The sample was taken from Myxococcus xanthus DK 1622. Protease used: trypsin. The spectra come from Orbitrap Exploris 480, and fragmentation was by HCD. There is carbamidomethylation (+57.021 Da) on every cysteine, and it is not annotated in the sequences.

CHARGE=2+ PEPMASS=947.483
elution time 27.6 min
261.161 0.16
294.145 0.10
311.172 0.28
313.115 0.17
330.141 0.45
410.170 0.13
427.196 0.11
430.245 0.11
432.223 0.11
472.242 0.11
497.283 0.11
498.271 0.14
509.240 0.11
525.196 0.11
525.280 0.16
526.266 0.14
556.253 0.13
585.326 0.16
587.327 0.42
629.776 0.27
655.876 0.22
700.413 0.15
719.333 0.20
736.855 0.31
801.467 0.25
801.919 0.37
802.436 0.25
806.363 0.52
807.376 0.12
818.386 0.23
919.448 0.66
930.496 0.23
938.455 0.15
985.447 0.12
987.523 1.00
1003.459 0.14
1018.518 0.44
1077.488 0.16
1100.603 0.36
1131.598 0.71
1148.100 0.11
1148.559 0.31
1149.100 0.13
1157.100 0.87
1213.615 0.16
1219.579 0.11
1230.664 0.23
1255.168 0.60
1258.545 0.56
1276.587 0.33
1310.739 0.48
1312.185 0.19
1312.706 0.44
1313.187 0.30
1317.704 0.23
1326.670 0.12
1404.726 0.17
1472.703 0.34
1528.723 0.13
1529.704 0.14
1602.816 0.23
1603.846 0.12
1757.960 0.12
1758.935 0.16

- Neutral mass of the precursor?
  1892.951 Da, the result of (m/z minus 1.00728) times 2.

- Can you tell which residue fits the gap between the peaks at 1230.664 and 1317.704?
  The gap equals 87.040 and corresponds to serine (S), which has a residue mass of 87.032.

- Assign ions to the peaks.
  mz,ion
432.22,y4
719.33,y7
806.36,y8
919.45,y9
1018.52,y10
1131.60,y11
1230.66,y12
1317.70,y13
1404.73,y14
1602.82,y16
801.92,y16^2+
472.24,int. PTSSV
585.33,int. PTSSVL

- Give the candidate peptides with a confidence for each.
  GYAPTSSVLVLSSAEAGER (confidence 99%)
Apparently also in the isolation window: SQNPVPSYAHGTSTTPLLGETIGQNLR, charge 3, m/z 946.82; its peaks: b3 330.14, b4 427.20, y5 587.33, y6 700.41, y8 930.50, y9 987.52, y10 1100.60, y12 1310.74